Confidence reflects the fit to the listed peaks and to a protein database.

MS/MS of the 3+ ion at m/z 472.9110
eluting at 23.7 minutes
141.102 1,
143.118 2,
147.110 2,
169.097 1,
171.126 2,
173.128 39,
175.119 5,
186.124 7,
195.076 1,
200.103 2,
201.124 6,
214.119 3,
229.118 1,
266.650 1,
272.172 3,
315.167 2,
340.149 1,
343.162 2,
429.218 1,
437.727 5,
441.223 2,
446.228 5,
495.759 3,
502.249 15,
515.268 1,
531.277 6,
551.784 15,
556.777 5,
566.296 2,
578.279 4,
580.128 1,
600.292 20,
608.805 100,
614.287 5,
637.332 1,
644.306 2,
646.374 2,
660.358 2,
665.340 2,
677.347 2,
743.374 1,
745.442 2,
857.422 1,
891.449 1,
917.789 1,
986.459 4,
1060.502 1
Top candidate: SINVENVESNRR, confident
Theoretical neutral mass: 1415.7117 Da
Mass error: -0.4 ppm
Intensity explained: 80%
Backbone bonds with an ion: 7 of 11
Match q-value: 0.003
Peptide ends: one end was not made by the enzyme
Fragment matches: 173.128 a2, 175.119 y1, 186.124 internal NV-CO, 201.124 b2, 214.119 internal NV, 229.118 internal VE, 266.650 y4++, 315.167 b3, 343.162 internal NVE, 429.218 y7-NH3++, 437.727 y7++, 502.249 y8++, 515.268 y4-NH3, 551.784 y9++, 600.292 y10-NH3++, 608.805 y10++, 644.306 y5-NH3, 665.340 y11++, 743.374 y6-NH3, 857.422 y7-NH3, 986.459 y8-NH3

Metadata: The specimen is from Arabidopsis thaliana. Sample details: strain: PSB-D; material: cell suspension culture. Digestion protease: trypsin. The data come from Q Exactive.